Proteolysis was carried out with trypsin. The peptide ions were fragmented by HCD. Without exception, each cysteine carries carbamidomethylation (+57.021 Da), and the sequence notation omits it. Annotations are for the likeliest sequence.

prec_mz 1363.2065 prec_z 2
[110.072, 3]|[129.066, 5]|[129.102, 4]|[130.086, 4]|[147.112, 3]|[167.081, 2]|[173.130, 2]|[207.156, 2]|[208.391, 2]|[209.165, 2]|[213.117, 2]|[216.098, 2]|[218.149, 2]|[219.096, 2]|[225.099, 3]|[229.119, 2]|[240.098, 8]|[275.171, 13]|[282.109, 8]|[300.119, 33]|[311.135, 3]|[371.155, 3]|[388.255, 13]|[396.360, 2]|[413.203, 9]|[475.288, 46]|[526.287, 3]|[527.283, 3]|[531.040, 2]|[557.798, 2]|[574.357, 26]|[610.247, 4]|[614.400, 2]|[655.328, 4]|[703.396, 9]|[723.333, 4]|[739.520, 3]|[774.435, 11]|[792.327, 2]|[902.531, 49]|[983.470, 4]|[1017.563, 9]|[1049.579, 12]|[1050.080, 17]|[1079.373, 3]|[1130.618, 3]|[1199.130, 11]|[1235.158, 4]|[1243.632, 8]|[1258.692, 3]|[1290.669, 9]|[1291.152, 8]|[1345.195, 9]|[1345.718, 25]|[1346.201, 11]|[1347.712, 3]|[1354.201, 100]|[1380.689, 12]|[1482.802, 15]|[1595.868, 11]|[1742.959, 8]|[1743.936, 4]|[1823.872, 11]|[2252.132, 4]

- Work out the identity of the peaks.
  147.11 is y1 | 218.15 is y2 | 275.17 is y3 | 388.26 is y4 | 475.29 is y5 | 574.36 is y6 | 703.40 is y7 | 774.44 is y8 | 902.53 is y9 | 1017.56 is y10 | 1258.69 is y12 | 1345.72 is y13 | 1482.80 is y14 | 1595.87 is y15 | 1742.96 is y16 | 1049.58 is y19^2 | 1199.13 is y22^2 | 983.47 is b9 | 1243.63 is b11 | 1380.69 is b12 | 1823.87 is b16 | 129.10 is y1-H2O | 130.09 is y1-NH3 | 240.10 is b2-H2O | 311.14 is b3-H2O | 610.25 is b6-H2O | 723.33 is b7-H2O | 1354.20 is parent-H2O^2 | 129.07 is int GA | 216.10 is int SQ | 225.10 is int HS | 229.12 is int DL | 282.11 is int PSD-H2O | 300.12 is int PSD | 371.16 is int APSD | 413.20 is int PSDL | 526.29 is int PSDLL | 655.33 is int PSDLLE | 110.07 is immonium H | 1050.08 is y19^2 M+1

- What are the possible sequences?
  EQAPSDLLEFLHSQIDKAEVSIGAK
Est. probability: 99%

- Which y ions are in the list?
  y1, y2, y3, y4, y5, y6, y7, y8, y9, y10, y12, y13, y14, y15, y16, y19 and y22.

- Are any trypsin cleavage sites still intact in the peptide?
  1: after K17.

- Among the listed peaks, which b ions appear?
  b9, b11, b12 and b16.

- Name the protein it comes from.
  Chondroitin sulfate N-acetylgalactosaminyltransferase 2 (CSGALNACT2, Q8N6G5), residues 114 to 138.